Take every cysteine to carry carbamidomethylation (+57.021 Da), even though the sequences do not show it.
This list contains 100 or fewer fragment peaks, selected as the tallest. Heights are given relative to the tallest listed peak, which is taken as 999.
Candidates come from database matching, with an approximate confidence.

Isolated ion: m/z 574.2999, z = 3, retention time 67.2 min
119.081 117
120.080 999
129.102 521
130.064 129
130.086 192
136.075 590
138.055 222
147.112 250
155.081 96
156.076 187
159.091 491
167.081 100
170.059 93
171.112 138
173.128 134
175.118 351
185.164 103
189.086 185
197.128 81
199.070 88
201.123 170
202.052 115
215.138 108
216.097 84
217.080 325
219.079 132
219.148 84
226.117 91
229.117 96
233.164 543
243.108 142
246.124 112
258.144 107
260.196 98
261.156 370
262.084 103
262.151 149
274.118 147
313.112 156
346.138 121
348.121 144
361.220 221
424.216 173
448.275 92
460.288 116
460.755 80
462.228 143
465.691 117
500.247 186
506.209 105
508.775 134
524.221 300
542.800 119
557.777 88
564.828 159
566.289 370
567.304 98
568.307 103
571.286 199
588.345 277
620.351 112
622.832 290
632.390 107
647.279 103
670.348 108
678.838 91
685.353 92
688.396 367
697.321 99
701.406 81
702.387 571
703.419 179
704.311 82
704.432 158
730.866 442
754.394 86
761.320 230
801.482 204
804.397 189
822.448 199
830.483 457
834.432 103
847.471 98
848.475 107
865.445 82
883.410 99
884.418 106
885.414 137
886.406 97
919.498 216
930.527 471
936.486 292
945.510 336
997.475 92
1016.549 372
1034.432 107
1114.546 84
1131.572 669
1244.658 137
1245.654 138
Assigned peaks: 175.118 y(1); 262.151 y(2); 361.220 y(3); 460.288 y(4); 588.345 y(5); 702.387 y(6); 830.483 y(7); 945.510 y(8); 1016.549 y(9); 508.775 y(9)++; 1131.572 y(10); 566.289 y(10)++; 1244.658 y(11); 622.832 y(11)++; 730.866 y(13)++; 804.397 y(14)++; 261.156 b(2); 1114.546 y(10)-NH3; 557.777 y(10)-NH3++; 678.838 y(12)-NH3++; 233.164 a(2); 120.080 imm(F); 1245.654 y(11) isotope
Interpretation: IFSEIDADKNQVVSR
Conf.: 99%
Theoretical neutral mass: 1719.8792 Da | Share of listed intensity explained: 38% | Protein: Sulfhydryl light chain (MEDL_67701, A0A8S3VJB0) | Species: Mytilus edulis | Observed mass: 1719.878 Da

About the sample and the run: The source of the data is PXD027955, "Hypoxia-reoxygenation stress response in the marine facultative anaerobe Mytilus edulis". Material from Mytilus edulis was analysed. Experimental condition: material: digestive gland mitochondria; extract: phosphoprotein enrichment; treatment: normoxic control. Cleavage enzyme: trypsin. MS used: Q Exactive.